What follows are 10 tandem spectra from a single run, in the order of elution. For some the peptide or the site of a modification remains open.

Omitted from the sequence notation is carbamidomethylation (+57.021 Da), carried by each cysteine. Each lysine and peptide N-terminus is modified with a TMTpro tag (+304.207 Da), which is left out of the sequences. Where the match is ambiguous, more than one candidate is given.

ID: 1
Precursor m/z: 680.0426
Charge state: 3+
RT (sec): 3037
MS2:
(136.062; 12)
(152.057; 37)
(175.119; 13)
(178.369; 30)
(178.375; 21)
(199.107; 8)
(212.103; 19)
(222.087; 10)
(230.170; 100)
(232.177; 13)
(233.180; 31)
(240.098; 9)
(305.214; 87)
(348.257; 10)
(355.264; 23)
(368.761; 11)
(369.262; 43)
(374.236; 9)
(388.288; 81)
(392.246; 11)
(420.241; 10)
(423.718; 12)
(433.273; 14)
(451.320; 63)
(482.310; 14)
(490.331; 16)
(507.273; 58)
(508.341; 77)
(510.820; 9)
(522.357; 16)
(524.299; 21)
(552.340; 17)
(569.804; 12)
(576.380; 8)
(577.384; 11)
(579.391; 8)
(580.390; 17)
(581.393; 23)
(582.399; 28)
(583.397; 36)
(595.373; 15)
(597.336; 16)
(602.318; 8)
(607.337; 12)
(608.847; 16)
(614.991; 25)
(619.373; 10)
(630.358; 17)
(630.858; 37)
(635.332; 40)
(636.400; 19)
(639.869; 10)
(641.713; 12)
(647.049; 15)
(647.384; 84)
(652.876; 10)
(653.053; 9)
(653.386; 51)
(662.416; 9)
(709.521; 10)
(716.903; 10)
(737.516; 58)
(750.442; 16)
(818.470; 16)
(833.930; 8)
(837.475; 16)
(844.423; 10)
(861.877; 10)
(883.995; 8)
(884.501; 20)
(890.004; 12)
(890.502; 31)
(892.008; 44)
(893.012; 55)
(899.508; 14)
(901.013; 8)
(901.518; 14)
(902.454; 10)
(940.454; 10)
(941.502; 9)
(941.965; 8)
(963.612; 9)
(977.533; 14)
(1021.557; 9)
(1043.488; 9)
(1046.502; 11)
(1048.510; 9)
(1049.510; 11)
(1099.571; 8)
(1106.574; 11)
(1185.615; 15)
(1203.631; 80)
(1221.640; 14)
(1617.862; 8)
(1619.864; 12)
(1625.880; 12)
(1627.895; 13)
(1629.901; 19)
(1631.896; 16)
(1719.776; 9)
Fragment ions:
305.214 whole tag
369.262 b1++
451.320 y1
482.310 b3++
490.331 y2-H2O
508.341 y2
510.820 b4++
552.340 b5-H3PO4++
602.318 y9-H3PO4++
619.373 y3-NH3
636.400 y3
647.384 precursor-H3PO4+++
652.876 b7-H3PO4++
709.521 a1
716.903 b8-H3PO4++
737.516 b1
750.442 y4
837.475 y5
963.612 b3
977.533 y7-H3PO4
1106.574 y8-H3PO4
1203.631 y9-H3PO4
Suggested sequence: KPEGT(ph)SNQGK
Match confidence: secure, 98%
Formula: C66[13C]21H148N17[15N]6O29P; Calculated mass: 2037.1078 Da; Explained intensity: 32%; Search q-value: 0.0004

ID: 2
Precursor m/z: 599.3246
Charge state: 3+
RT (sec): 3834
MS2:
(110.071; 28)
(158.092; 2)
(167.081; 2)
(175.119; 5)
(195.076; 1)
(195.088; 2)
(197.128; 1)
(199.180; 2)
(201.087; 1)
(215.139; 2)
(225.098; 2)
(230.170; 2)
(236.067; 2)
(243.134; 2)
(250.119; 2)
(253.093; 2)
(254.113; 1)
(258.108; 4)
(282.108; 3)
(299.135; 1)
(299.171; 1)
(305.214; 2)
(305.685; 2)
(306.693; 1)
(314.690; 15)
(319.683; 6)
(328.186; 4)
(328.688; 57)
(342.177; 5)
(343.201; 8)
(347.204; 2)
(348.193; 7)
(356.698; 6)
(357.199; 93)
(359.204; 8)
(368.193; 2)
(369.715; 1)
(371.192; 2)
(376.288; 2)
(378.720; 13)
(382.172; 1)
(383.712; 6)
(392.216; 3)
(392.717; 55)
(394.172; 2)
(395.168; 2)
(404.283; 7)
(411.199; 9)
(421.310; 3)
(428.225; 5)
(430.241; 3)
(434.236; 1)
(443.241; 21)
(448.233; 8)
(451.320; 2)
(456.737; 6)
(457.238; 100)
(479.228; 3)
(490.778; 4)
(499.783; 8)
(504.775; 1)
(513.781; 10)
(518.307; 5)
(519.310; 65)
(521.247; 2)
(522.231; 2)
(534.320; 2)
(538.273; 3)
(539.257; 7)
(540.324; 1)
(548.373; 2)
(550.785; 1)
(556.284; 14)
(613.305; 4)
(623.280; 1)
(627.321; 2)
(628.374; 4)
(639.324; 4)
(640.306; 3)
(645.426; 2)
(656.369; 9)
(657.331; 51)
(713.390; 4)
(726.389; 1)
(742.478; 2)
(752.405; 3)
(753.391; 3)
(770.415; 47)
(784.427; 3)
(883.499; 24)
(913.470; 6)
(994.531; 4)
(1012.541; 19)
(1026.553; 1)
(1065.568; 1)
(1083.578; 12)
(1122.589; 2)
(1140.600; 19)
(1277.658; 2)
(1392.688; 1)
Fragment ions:
305.214 whole tag
348.193 y3-H2O++
357.199 y3++
376.288 a1
383.712 y4-H2O++
392.717 y4++
404.283 b1
451.320 y1
640.306 y8++
645.426 b3
713.390 y3
784.427 y4
994.531 b6-H2O
1012.541 b6
1065.568 b7-H2O
1083.578 b7
1392.688 y9
Suggested sequence: VIQT(ph)VSAM(ox)DK
Match confidence: uncertain, 50%
Competing matches: other (uncertain, 50%)

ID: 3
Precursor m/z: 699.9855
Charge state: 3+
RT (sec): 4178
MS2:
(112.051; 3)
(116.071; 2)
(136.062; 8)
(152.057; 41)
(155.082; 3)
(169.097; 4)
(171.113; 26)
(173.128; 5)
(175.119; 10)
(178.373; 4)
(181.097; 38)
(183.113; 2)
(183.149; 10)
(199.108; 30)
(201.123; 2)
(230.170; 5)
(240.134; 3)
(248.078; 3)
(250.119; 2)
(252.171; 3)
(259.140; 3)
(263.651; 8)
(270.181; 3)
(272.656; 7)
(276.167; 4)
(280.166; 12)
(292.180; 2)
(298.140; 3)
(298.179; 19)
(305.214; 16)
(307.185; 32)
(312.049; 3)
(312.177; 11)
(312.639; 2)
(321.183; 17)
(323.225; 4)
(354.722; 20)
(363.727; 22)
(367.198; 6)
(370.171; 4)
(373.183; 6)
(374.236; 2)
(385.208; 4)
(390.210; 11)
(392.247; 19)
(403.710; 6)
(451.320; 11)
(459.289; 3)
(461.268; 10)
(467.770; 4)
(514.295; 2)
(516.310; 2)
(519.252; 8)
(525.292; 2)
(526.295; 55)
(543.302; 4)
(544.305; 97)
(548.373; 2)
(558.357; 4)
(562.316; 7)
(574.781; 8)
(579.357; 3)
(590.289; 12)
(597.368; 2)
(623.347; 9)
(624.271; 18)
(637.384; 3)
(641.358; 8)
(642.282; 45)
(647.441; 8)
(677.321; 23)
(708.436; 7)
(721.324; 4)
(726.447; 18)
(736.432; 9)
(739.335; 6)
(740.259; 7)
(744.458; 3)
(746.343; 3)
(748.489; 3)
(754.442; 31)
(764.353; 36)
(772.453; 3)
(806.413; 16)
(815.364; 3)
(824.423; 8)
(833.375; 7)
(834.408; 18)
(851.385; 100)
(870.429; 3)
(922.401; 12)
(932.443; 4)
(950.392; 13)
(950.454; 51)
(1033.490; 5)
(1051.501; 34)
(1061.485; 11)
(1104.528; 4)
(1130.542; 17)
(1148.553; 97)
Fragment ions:
171.113 int PT-CO
173.128 int TV-CO
175.119 y1
181.097 int PT-H2O
183.113 int TV-H2O
199.108 int PT
201.123 int TV
259.140 y2-NH3
276.167 y2
305.214 whole tag
373.183 y3-NH3
385.208 int PTVS
390.210 y3
392.247 b1
461.268 b2-H3PO4
519.252 y4
574.781 y11++
590.289 y5
642.282 b3-H3PO4
677.321 y6
739.335 b4-H3PO4
740.259 b3
746.343 y7-H2O
764.353 y7
833.375 y8-H2O
851.385 y8
922.401 a5
932.443 y9-H2O
950.392 b5
950.454 y9
1033.490 y10-H2O
1051.501 y10
1130.542 y11-H2O
1148.553 y11
Suggested sequence: SS(ph)T(ph)PLPTVSSSAENTR
Match confidence: secure, 98%
Formula: C74[13C]7H139N21[15N]2O37P2; Calculated mass: 2096.9353 Da; Explained intensity: 50%; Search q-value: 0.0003

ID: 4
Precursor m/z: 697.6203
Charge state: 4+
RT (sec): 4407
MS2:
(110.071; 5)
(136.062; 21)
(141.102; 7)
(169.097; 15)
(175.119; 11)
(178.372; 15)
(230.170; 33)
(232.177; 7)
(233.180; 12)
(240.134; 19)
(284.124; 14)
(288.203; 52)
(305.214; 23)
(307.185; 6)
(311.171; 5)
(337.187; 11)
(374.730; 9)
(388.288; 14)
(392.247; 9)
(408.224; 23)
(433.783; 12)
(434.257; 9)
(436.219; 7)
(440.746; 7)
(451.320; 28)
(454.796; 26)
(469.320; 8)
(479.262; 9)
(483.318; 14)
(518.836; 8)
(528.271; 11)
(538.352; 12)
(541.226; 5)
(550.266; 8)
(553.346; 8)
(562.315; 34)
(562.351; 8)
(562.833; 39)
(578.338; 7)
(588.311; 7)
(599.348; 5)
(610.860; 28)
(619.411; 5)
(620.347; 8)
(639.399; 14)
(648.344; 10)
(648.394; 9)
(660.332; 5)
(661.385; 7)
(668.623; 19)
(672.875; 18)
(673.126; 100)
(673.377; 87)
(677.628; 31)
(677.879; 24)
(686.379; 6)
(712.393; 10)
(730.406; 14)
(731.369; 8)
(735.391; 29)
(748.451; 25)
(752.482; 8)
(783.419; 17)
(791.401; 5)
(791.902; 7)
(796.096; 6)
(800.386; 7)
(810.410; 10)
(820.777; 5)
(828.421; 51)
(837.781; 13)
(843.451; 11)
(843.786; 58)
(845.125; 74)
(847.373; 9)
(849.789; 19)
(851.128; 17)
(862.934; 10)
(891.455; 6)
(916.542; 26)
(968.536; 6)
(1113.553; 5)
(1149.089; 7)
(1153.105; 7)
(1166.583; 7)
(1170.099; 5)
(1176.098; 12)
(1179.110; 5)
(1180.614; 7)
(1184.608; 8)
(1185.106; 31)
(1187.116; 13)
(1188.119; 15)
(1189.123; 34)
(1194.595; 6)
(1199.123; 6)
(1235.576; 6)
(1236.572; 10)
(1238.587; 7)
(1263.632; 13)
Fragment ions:
305.214 whole tag
433.783 b2++
434.257 b1
451.320 y1
454.796 y5++
483.318 b3++
518.836 b4++
538.352 y2
553.346 b5-H3PO4++
562.833 y7++
610.860 b6-H3PO4++
620.347 y8++
639.399 y3
661.385 b7-H3PO4++
673.126 precursor-H3PO4++++
673.377 precursor-H3PO4++++ isotope
735.391 y10++
752.482 y4
783.419 b9-H3PO4++
862.934 y13-H3PO4++
891.455 b11-H3PO4++
Suggested sequence: EKVAS(ph)DTEDTDRITSK
Match confidence: secure, 99%
Formula: C96[13C]21H199N24[15N]6O44P; Calculated mass: 2786.4521 Da; Explained intensity: 31%

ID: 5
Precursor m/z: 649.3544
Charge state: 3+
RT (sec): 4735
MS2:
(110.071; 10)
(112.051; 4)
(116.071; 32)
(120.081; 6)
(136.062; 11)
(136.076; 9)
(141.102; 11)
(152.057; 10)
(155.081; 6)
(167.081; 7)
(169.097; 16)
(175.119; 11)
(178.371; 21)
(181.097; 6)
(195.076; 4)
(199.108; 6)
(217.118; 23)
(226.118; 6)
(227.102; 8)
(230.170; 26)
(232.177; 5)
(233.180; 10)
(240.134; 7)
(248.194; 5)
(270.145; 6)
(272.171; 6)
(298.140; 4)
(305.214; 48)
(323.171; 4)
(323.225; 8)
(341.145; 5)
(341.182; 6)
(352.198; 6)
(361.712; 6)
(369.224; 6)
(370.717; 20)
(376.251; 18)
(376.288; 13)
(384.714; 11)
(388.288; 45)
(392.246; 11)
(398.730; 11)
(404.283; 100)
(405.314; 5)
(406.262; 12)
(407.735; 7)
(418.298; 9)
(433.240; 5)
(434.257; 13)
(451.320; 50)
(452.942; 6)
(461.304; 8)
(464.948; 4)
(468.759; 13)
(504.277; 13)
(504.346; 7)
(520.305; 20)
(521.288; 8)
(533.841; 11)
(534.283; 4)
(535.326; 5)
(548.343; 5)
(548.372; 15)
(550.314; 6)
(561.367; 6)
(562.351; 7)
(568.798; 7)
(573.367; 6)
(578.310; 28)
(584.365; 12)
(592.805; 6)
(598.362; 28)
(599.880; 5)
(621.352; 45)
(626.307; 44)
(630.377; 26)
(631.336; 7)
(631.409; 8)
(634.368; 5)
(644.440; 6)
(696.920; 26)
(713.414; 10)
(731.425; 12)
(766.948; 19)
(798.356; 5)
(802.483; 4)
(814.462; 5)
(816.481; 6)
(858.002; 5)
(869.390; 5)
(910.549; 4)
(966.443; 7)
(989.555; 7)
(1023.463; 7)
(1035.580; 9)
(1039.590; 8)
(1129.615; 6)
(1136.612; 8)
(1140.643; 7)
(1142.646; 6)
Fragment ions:
116.071 y1
199.108 y2-H2O
217.118 y2
305.214 whole tag
376.288 a1
404.283 b1
630.377 b3
696.920 b7++
713.414 b4-H2O
731.425 b4
766.948 b9-H3PO4++
814.462 b5-H2O
816.481 b10-H3PO4++
989.555 int PETTQK
Suggested sequence: VPETTQKAS(ph)VTP
Match confidence: probable, 85%
Competing matches: VPETT(ph)QKASVTP (outside chance, 15%)
Positional isomers that this scan does not fully resolve.
Formula: C70[13C]14H143N16[15N]4O29P; Calculated mass: 1945.0419 Da; Explained intensity: 27%; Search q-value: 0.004

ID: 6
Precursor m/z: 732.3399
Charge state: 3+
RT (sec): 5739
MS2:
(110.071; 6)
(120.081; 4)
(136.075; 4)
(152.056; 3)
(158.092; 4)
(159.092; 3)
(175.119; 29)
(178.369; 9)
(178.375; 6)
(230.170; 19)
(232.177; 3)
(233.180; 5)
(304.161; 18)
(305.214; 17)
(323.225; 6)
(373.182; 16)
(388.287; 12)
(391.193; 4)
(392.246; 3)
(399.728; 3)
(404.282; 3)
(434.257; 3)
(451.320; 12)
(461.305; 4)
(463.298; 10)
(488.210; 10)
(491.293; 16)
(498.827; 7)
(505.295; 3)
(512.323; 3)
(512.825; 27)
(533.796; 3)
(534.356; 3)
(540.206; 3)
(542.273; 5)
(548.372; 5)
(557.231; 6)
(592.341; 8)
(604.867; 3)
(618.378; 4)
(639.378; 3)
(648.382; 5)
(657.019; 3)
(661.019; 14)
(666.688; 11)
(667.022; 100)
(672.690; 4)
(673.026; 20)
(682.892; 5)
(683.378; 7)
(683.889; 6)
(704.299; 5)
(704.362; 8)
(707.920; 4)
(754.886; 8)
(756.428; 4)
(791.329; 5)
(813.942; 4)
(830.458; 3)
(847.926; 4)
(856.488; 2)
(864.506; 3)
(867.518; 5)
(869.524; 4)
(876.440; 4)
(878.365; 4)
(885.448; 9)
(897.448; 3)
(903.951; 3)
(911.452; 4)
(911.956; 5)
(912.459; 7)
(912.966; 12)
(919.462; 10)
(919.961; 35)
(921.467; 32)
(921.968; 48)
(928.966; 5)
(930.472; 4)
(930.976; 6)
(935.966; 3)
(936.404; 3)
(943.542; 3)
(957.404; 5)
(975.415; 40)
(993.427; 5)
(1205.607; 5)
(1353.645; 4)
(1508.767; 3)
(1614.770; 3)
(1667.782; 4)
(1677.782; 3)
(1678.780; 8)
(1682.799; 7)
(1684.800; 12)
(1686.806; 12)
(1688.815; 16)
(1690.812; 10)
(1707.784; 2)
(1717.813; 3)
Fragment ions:
120.081 F immonium
158.092 y1-NH3
159.092 W immonium
175.119 y1
304.161 y2
305.214 whole tag
373.182 y3-H3PO4
463.298 a1
488.210 y4-H3PO4
491.293 b1
512.825 b3++
592.341 b2
604.867 b5++
639.378 b6-H2O++
648.382 b6++
756.428 b8-H3PO4++
813.942 b9-H3PO4++
897.448 b10-H3PO4++
Suggested sequence: WTKPSSFS(ph)DS(ph)ER
Match confidence: favoured, 65%
Competing matches: WTKPSS(ph)FSDS(ph)ER (outside chance, 30%)
Positional isomers that this scan does not fully resolve.

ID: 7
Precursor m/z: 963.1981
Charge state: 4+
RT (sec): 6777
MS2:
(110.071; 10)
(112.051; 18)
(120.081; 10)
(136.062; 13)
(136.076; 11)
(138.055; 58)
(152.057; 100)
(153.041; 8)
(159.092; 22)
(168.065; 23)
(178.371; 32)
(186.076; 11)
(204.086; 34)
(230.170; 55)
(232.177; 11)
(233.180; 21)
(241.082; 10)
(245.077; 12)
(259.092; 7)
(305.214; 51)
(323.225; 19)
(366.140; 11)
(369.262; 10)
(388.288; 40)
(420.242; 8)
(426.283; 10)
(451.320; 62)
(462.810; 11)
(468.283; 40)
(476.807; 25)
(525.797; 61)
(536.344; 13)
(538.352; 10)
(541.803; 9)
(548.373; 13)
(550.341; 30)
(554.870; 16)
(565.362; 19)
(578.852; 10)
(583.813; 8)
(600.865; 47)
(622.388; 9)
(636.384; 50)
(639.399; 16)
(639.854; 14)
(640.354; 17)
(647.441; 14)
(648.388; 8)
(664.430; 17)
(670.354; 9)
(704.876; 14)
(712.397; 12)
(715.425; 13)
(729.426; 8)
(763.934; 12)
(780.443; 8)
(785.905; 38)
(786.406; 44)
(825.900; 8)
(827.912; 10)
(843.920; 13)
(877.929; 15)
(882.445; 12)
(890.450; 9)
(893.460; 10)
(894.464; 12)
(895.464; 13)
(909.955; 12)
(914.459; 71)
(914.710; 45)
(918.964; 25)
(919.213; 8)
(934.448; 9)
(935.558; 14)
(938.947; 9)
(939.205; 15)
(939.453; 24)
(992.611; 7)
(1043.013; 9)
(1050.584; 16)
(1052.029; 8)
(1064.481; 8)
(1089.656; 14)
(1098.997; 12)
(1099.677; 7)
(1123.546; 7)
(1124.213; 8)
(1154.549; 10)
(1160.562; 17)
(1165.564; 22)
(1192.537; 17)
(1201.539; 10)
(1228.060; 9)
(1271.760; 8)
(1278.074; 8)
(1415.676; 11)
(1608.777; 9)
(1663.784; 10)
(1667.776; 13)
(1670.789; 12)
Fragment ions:
120.081 F immonium
136.076 Y immonium
159.092 W immonium
305.214 whole tag
369.262 b1++
426.283 b2++
451.320 y1
468.283 y5++
476.807 b3++
525.797 y6++
550.341 b4++
565.362 y2
600.865 b5++
636.384 b6++
639.854 y8++
640.354 y8++ isotope
664.430 y3
729.426 b7++
763.934 b8-H3PO4++
785.905 y10++
786.406 y10++ isotope
877.929 y12-H3PO4++
935.558 y5
1050.584 y6
1064.481 y15-H3PO4++
1099.677 b4
1271.760 b6
Suggested sequence: KNTFTAWS(ph)EEDS(ph)DYEIDDRDVNK
Match confidence: secure, 99%
Formula: C142[13C]21H250N34[15N]6O62P2; Calculated mass: 3848.7641 Da; Explained intensity: 35%

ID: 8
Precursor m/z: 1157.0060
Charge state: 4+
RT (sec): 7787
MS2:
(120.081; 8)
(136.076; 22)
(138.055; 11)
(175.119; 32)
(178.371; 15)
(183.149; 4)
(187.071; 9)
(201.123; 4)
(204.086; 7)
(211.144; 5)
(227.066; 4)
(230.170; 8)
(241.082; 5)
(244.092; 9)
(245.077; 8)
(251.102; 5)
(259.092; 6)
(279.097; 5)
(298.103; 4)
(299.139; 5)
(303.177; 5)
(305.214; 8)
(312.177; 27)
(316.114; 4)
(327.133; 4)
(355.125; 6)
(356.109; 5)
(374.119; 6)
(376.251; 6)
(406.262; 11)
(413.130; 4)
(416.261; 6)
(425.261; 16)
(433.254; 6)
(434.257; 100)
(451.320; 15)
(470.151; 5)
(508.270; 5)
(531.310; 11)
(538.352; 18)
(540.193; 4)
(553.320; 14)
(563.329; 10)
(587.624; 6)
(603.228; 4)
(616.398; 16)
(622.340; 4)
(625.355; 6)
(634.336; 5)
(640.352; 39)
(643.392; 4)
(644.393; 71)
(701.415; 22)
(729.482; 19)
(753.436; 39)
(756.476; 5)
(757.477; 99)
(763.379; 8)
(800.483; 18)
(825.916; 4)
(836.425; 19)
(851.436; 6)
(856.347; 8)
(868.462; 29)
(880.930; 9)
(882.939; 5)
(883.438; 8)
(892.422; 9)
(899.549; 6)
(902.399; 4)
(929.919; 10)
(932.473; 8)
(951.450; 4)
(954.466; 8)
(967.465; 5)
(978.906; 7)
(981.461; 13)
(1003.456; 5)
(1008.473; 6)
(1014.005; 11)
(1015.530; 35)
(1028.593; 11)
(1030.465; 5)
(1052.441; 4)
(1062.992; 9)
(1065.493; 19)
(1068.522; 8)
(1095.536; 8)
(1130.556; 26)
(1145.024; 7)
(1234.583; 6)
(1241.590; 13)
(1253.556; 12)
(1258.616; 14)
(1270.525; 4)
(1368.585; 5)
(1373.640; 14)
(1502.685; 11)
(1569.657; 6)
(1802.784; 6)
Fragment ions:
120.081 F immonium
175.119 y1
303.177 y2
305.214 whole tag
416.261 y3
563.329 y4
836.425 y7
951.450 y8
1008.473 y9
1065.493 y10
1253.556 y12
1368.585 y13
1569.657 y16
Suggested sequence: RAAAKSDDTS(ph)DEDFVEEAGEEDGGSDGMGGDGSEFLQR
Match confidence: uncertain, 40%
Competing matches: RAAAKS(ph)DDTSDEDFVEEAGEEDGGSDGMGGDGSEFLQR (outside chance, 20%); RAAAKSDDT(ph)SDEDFVEEAGEEDGGSDGMGGDGSEFLQR (outside chance, 15%); RAAAKSDDTSDEDFVEEAGEEDGGS(ph)DGMGGDGSEFLQR (outside chance, 10%)
Positional isomers that this scan does not fully resolve.

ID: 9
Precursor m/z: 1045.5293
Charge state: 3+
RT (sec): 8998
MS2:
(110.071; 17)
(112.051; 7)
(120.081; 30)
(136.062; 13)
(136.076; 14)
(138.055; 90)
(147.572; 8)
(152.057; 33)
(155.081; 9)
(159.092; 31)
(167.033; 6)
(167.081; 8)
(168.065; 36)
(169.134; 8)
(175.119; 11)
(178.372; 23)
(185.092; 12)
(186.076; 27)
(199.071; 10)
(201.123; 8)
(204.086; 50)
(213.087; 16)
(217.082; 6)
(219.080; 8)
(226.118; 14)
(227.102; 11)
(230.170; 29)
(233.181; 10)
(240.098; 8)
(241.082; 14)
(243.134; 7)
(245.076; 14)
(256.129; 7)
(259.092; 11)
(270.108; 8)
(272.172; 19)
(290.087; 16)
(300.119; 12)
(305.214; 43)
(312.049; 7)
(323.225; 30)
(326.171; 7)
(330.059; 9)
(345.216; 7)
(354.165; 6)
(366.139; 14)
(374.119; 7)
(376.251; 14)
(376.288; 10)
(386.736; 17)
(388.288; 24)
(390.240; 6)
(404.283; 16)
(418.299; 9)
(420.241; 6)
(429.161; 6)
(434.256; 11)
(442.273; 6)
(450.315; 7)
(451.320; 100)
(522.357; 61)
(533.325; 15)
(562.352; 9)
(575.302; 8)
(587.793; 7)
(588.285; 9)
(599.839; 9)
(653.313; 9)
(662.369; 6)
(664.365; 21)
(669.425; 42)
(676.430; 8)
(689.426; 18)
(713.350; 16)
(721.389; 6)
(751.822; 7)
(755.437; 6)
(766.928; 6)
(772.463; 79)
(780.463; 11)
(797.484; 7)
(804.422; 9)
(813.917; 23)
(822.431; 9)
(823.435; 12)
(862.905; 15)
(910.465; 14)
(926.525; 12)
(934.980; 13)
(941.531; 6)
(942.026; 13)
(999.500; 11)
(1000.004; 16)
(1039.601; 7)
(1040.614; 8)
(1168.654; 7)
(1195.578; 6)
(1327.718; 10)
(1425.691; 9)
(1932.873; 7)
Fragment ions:
120.081 F immonium
300.119 int PSD
305.214 whole tag
345.216 b3++
386.736 b4-H3PO4++
429.161 int EPSD
451.320 y1
522.357 y2
575.302 b7-H2O++
599.839 b8-H3PO4++
653.313 int PSLEEP
664.365 b9-H3PO4++
669.425 y3
689.426 b3
713.350 b9++
772.463 b4-H3PO4
780.463 y4-NH3
797.484 y4
813.917 b12-H3PO4++
862.905 b12++
926.525 y5
934.980 b14-H3PO4++
999.500 b15-H3PO4++
1000.004 b15-H3PO4++ isotope
1039.601 y6
1168.654 y7
1327.718 b9-H3PO4
1425.691 b9
Suggested sequence: RIDT(ph)PSLEEPSDLEELEQFAK
Match confidence: secure, 98%
Formula: C122[13C]14H219N28[15N]4O49P; Calculated mass: 3133.5717 Da; Explained intensity: 39%; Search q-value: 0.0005

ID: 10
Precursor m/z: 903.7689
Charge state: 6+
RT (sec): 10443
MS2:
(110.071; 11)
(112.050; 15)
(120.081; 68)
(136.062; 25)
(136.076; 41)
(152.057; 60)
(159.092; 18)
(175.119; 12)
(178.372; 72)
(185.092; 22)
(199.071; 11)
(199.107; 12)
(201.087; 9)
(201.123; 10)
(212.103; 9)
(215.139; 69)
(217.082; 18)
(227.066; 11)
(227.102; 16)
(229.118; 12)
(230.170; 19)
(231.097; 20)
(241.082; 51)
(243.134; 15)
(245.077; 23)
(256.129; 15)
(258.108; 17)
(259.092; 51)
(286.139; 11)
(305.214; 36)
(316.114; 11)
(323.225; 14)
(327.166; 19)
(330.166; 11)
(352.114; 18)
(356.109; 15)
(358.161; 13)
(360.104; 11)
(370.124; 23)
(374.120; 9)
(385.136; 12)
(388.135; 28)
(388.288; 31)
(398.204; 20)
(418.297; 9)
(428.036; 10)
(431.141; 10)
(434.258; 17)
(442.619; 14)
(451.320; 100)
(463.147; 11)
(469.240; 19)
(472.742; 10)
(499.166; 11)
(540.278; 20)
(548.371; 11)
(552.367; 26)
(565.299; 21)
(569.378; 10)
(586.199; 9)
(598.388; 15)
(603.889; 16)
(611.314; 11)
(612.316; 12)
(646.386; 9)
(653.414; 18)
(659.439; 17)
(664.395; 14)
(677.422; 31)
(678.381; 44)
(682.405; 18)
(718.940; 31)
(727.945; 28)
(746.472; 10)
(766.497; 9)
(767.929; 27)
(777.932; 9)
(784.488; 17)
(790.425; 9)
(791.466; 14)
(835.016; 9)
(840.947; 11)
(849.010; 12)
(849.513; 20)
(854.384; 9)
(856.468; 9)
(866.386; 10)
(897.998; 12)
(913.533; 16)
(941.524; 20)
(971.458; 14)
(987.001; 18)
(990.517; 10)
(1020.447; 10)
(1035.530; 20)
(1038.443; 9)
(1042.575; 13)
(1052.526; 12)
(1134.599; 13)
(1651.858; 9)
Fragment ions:
120.081 F immonium
136.076 Y immonium
286.139 int EGV
305.214 whole tag
316.114 int EEG
358.161 int VEE
370.124 int EEE-H2O
388.135 int EEE
451.320 y1
552.367 y2
569.378 b5++
603.889 b6-H3PO4++
653.414 y3
677.422 b7-H3PO4++
727.945 b8-H3PO4++
766.497 y4
767.929 b8-H2O++
784.488 b9-H3PO4++
840.947 y11++
849.010 b10-H3PO4++
849.513 b10-H3PO4++ isotope
897.998 b10++
913.533 b11-H3PO4++
987.001 y13++
1042.575 b13-H3PO4++
1052.526 y14++
Suggested sequence: KISSLS(ph)FTLEEEEEGVEEEEEMAMYEEELEREEITTK
Match confidence: favoured, 75%
Competing matches: KISS(ph)LSFTLEEEEEGVEEEEEMAMYEEELEREEITTK (outside chance, 10%); KIS(ph)SLSFTLEEEEEGVEEEEEMAMYEEELEREEITTK (outside chance, 5%)
Positional isomers that this scan does not fully resolve.

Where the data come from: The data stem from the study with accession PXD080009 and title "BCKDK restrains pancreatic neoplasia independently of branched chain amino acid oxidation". Organism of origin: Mus musculus. Sample conditions: material: pancreas tissue; extract: phosphopeptide enrichment (Fe-NTA). Digestion was done with trypsin. The peptide ions were fragmented by HCD; the mass spectrometer was Orbitrap Fusion Lumos.